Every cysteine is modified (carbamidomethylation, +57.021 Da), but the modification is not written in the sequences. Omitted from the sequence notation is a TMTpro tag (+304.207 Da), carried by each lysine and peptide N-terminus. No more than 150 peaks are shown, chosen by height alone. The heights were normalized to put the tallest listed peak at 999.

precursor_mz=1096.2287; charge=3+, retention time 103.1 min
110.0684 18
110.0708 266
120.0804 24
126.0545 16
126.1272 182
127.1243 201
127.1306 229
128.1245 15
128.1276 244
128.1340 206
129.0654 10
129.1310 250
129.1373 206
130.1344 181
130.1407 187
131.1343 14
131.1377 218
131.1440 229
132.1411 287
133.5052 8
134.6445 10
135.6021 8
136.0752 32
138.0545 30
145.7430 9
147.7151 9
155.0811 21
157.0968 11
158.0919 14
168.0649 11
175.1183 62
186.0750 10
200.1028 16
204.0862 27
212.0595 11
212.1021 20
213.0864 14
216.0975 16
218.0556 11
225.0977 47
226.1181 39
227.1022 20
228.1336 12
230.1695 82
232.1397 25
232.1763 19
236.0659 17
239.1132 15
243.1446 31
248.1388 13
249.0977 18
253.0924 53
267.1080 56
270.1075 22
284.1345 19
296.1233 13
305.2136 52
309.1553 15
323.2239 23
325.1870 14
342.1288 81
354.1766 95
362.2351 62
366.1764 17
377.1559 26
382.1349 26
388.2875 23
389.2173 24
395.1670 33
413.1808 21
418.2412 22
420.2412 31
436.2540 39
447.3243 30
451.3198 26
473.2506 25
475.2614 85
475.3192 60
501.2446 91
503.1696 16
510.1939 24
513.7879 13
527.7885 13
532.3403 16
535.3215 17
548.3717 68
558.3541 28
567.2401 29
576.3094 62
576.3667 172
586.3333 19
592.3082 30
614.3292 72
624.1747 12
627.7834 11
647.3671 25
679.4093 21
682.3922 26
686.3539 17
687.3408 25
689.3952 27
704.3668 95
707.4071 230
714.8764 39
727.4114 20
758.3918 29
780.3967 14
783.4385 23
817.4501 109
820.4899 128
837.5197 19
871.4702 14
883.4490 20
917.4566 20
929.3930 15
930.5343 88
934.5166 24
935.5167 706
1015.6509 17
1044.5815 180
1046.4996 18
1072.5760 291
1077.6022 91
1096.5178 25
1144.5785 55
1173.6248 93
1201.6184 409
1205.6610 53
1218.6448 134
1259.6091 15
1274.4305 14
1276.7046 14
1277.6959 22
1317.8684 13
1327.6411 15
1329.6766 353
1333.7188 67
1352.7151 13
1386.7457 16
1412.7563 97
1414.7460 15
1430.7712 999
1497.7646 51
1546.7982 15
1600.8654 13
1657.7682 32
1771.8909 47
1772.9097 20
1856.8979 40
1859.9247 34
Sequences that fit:
#1 GLTMLDHEQVSPEDPGAQFLIQTGSVGR, 99%
PTMs: only the fixed ones; Calculated mass: 3285.6624 Da; Matched intensity: 86%; Bonds covered: 24 of 27; From protein: SUMO-activating enzyme subunit 1 (Sae1, Q9R1T2); Protein's organism: Mus musculus; Residues whose order the peaks leave open: P12-D14, S25-V26
Annotation: y14 (1430.7712) | b6 (935.5167) | b8 (1201.6184) | b9 (1329.6766) | b7 (1072.5760) | reporter (132.1411) | immonium H (110.0708) | reporter (129.1310) | reporter (128.1276) | b4 (707.4071) | reporter (131.1440) | reporter (127.1306) | reporter (131.1377) | reporter (128.1340) | reporter (129.1373) | reporter (127.1243) | reporter (130.1407) | reporter (126.1272) | reporter (130.1344) | a7 (1044.5815) | b3 (576.3667) | b5 (820.4899) | y8 (817.4501) | y14-H2O (1412.7563) | internal-PGAQ (354.1766) | y7 (704.3668) | a8 (1173.6248) | y10 (1077.6022) | internal-PGAQF (501.2446) | y9 (930.5343) | y5 (475.2614) | internal-PED (342.1288) | internal-PGAQFL (614.3292) | a3 (548.3717) | y13 (1333.7188) | b1 (362.2351) | y6 (576.3094) | y1 (175.1183) | b2 (475.3192) | internal-HE (267.1080) | y11 (1205.6610) | internal-DH (253.0924) | tag ion (305.2136) | b11-H2O (1497.7646) | y17 (1771.8909) | internal-DH-CO (225.0977) | b14 (1856.8979) | b10²⁺ (714.8764) | internal-PGA (226.1181) | internal-HEQ (395.1670) | a2 (447.3243) | b8-H2O²⁺ (592.3082) | internal-PEDPGA (567.2401) | b11²⁺ (758.3918) | b3-H2O (558.3541) | b4-H2O (689.3952) | internal-DHE (382.1349) | internal-HEQ-H2O (377.1559) | y7-NH3 (687.3408) | y2 (232.1397) | internal-QFL (389.2173) | immonium F (120.0804) | internal-DHEQ (510.1939) | y4 (418.2412) | internal-DPG (270.1075) | internal-PG (155.0811) | a4 (679.4093) | internal-PE (227.1022) | internal-HE-H2O (249.0977) | internal-LDH (366.1764) | y7-H2O (686.3539) | internal-AQ (200.1028) | internal-HE-CO (239.1132) | reporter (128.1245) | reporter (131.1343) | y1-NH3 (158.0919) | internal-DP (213.0864) | y12 (1276.7046) | b7-H2O²⁺ (527.7885) | internal-QV (228.1336) | internal-VG (157.0968) | internal-GA (129.0654)

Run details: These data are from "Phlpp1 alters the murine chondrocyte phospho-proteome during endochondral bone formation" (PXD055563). The biological material was derived from Mus musculus. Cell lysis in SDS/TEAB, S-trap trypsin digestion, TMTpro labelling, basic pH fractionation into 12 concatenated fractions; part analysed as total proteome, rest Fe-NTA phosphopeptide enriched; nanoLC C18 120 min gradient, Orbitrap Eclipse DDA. Conditions of this sample: material: chondrocytes; extract: total protein (unenriched); fraction: 12. Enzyme used for proteolysis: trypsin.